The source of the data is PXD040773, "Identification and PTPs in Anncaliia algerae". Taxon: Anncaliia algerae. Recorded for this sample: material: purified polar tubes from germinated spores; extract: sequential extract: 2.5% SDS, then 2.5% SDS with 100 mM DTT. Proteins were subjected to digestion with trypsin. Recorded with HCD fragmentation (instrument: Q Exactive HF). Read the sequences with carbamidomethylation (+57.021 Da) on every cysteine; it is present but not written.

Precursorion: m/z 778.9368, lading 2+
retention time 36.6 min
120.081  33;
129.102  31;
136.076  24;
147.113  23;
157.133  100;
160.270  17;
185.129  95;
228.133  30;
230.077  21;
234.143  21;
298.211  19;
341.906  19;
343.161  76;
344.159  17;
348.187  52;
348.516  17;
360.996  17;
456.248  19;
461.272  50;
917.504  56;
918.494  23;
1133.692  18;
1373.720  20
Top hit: AIINDITQNILNSK (confidence 0.99)
PTMs: none | Chemical formula: C67H117N19O23 | Monoisotopic mass: 1555.8570 Da | Intensity explained: 74% | Backbone bonds with an ion: 7 of 13
What each peak is:
ion	m/z
y1 +K	147.113
y2 +S	234.143
y3 +N	348.187
y4 +L	461.272
y8	917.504
b2 +AI	185.129
b3 +I	298.211
y1-H2O	129.102
a2	157.133
int IN	228.133
int ND	230.077
int IND	343.161
int IIND	456.248